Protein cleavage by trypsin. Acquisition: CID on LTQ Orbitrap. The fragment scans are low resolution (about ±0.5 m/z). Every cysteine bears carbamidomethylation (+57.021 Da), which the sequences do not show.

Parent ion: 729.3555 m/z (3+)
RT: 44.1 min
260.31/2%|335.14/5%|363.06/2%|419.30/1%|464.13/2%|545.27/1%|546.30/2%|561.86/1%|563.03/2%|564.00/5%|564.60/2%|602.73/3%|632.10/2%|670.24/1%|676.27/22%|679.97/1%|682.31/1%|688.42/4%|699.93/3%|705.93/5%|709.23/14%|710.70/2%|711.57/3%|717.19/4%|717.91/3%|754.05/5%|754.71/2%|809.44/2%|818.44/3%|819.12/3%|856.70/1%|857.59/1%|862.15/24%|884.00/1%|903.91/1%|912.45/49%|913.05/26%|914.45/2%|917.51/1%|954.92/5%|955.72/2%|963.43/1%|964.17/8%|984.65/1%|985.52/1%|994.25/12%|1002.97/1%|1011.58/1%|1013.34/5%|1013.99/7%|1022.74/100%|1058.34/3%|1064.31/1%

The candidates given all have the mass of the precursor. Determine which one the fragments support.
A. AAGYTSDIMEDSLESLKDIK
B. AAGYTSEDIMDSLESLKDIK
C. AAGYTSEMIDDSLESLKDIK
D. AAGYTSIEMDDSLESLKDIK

C
Ion types: b and y; matched: 10 for A, 12 for B, 14 for C and 11 for D.

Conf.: 99%
Peaks accounted for:
- y2 +IK, 260.31
- y11 2+, 632.10
- y12 2+ +I, 688.42
- y13 2+ +M, 754.05
- y14 2+ +E, 818.44
- y15 2+ +S, 862.15
- y16 2+ +T, 912.45
- y17 2+ +Y, 994.25
- y18 2+ +G, 1022.74
- y19 2+ +A, 1058.34
- b4, 363.06
- b5 +T, 464.13
- b18 2+, 964.17
- y18-H2O 3+, 676.27
- b18-H2O 2+, 954.92
- a4, 335.14